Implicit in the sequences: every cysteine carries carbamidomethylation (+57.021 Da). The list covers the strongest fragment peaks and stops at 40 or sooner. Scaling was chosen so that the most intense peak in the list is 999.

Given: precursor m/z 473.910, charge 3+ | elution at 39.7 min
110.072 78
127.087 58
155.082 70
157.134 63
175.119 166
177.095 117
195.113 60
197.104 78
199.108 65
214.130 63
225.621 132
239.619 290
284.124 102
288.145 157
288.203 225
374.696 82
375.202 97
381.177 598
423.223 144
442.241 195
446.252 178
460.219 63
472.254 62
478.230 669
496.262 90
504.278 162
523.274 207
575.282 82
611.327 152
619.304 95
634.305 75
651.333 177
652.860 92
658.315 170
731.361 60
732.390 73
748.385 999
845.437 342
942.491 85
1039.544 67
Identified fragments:
110.072	immonium H
127.087	internal GP-CO
155.082	internal GP
195.113	internal PP
199.108	a2
214.130	internal GR
284.124	b3
374.696	y7^2
381.177	b4
423.223	y8^2
460.219	b5-H2O
478.230	b5
496.262	internal PQGGR
523.274	y5
575.282	b6
634.305	y6-NH3
651.333	y6
731.361	y7-NH3
748.385	y7
845.437	y8
942.491	y9
1039.544	y10
First choice: PQ[+0.9840]GPPPPPQGGRPH, probability 0.99
PTMs: deamidation on Q2 | Explained intensity: 63% | Bond coverage: 7 of 13 | Protein match: Basic salivary proline-rich protein 3 (PRB3, Q04118) | Protein's organism: Homo sapiens | Observed mass: 1418.708 Da

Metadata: The biological source of the sample is Homo sapiens. Recorded for this sample: material: stimulated saliva; extract: LysC and trypsin digest; method: nano-LC C18 reversed phase, Q Exactive HF, top12 DDA HCD. Which fragmentation method? HCD.